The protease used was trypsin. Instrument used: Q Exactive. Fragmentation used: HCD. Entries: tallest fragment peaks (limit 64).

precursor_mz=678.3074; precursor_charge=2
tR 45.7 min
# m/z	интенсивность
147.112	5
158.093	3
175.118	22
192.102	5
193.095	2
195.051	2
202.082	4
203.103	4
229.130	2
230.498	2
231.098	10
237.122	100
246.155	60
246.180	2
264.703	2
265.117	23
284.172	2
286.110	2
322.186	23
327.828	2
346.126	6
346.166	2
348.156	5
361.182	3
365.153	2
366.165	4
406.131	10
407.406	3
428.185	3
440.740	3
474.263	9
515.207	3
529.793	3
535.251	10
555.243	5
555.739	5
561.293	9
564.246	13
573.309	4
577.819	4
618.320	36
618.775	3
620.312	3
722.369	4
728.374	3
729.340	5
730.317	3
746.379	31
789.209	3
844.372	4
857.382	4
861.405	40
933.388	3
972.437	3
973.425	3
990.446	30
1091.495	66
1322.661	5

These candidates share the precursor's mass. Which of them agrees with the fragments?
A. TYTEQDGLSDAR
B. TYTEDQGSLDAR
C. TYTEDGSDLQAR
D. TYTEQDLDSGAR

It is B, TYTEDQGSLDAR.

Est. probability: 99%
Explained peaks: 175.12: y1; 246.16: y2; 361.18: y3; 474.26: y4; 561.29: y5; 618.32: y6; 746.38: y7; 861.41: y8; 990.45: y9; 1091.50: y10; 265.12: b2; 366.17: b3; 158.09: y1-NH3; 229.13: y2-NH3; 728.37: y7-H2O; 844.37: y8-NH3; 972.44: y9-H2O; 973.43: y9-NH3; 618.78: y11-H2O++; 348.16: b3-H2O; 237.12: a2; 203.10: int(TE-CO); 231.10: int(TE); 346.13: int(TED)